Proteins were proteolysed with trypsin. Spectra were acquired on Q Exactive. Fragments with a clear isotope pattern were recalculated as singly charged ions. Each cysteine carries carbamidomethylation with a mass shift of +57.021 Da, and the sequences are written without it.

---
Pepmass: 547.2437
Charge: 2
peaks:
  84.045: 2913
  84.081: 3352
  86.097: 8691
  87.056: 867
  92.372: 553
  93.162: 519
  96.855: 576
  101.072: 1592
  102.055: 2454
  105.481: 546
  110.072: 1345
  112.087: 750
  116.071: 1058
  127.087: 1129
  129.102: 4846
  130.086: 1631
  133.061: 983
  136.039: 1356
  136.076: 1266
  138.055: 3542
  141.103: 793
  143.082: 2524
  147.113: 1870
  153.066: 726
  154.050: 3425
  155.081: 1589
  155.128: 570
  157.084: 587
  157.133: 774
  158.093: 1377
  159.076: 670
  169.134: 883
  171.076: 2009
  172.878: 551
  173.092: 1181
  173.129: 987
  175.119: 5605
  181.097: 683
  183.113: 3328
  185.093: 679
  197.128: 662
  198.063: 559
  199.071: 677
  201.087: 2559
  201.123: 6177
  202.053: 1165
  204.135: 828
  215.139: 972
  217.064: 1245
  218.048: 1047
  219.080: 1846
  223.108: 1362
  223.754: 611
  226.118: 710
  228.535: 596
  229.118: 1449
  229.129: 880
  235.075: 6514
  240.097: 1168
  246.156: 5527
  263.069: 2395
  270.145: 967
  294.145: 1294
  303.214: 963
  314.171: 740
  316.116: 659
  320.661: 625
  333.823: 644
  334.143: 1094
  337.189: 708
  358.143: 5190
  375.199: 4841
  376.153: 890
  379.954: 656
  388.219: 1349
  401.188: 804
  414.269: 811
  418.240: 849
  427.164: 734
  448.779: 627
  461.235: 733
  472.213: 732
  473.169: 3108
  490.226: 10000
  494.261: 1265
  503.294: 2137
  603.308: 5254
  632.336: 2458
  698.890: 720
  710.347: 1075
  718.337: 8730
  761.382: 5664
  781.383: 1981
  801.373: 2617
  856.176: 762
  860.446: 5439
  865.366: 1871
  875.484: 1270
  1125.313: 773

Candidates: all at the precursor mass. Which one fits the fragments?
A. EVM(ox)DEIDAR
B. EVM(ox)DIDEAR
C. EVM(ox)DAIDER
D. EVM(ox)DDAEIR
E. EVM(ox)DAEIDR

Option: B; peptide: EVM(ox)DIDEAR. The number of matched b and y ions is 7 for A, 9 for B, 6 for C, 6 for D and 6 for E.

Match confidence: 99%
Fragment matches: 84.045 [immonium E-H2O], 86.097 [immonium L/I], 102.055 [a1], 112.087 [immonium R-NH3], 158.093 [y1-NH3], 175.119 [y1], 201.123 [a2], 229.118 [b2], 229.129 [y2-NH3], 246.156 [y2], 316.116 [DEA internal], 358.143 [b3-H2O], 375.199 [y3], 376.153 [b3], 472.213 [y4-H2O], 473.169 [b4-H2O], 490.226 [y4], 603.308 [y5], 718.337 [y6], 801.373 [y7-CH4SO], 865.366 [y7]